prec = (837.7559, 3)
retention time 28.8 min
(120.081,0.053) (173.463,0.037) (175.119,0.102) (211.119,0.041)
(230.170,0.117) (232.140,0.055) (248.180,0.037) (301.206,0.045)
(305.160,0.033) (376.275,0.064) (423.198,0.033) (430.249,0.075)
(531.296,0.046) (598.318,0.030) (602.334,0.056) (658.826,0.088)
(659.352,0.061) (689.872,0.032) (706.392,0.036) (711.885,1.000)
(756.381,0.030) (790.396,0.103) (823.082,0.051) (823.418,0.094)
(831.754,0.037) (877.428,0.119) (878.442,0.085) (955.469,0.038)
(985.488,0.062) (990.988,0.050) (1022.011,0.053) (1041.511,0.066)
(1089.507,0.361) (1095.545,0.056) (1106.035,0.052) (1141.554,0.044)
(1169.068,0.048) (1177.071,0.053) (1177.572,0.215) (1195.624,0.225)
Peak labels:
175.119: y(1) +R
756.381: y(5)
985.488: y(7) +TQ
1195.624: y(9) +PI
598.318: y(9)++
711.885: y(11)++ +AR
955.469: y(16)++
990.988: y(17)++ +A
1041.511: y(18)++ +T
1106.035: y(19)++ +E
301.206: b(1) +(tmt)-A
430.249: b(2) +E
531.296: b(3) +T
602.334: b(4) +A
659.352: b(5) +G
790.396: b(6) +M
877.428: b(7) +S
1089.507: b(9) +PD
658.826: b(11)++ +AR
878.442: b(15)++
1022.011: b(17)++ +WT
1095.545: b(18)++ +F
1169.068: b(19)++ +F
305.160: y(2)-NH3
831.754: prec-H2O+++
120.081: immonium F
230.170: intact tag
Candidate: (tmt)-AETAGMSPDARPITQWTFFR (prob. 0.99)
Chemical formula: C110[13C]4H172N29[15N]O32S | Backbone bonds with an ion: 14 of 19 | Taxon: Chaetomium thermophilum | Observed mass: 2510.246 Da | Residues the ladder does not order: P8-D9, A10-R11, P12-I13, T14-Q15, W16-T17

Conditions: organism=Thermochaetoides thermophila. enzyme=trypsin. For these measurements the instrument was Q Exactive Plus and fragmentation was done by HCD.